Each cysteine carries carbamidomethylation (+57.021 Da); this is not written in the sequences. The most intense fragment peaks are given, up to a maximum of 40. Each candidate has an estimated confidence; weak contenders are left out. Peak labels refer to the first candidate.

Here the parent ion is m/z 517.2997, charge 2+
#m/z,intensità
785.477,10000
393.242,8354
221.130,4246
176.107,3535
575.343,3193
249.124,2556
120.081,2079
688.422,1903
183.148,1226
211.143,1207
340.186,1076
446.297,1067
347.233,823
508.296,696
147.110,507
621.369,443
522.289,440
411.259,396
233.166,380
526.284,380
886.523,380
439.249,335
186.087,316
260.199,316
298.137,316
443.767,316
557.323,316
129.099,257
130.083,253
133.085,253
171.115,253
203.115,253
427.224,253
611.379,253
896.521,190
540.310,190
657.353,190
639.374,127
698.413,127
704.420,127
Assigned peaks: 120.081 is immonium F | 183.148 is internal-PL-28 | 211.143 is internal-PL | 221.130 is a2 | 249.124 is b2 | 260.199 is y2 | 340.186 is internal-PLE | 347.233 is y3 | 393.242 is y7(2+) | 443.767 is y8(2+) | 446.297 is y4 | 508.296 is parent-18(2+) | 526.284 is internal-PLEVS | 575.343 is y5 | 639.374 is internal-PLEVSL | 688.422 is y6 | 785.477 is y7 | 886.523 is y8
Sequences that fit: {"FTPLEVSLK": 0.99}
Monoisotopic mass: 1032.5855 Da; Share of listed intensity explained: 81%; Backbone bonds with an ion: 7 of 8; Measured neutral mass: 1032.585 Da

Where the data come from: Sample origin: Cicer arietinum. Digestion of the proteins employed trypsin. The peptides were measured on TripleTOF 6600.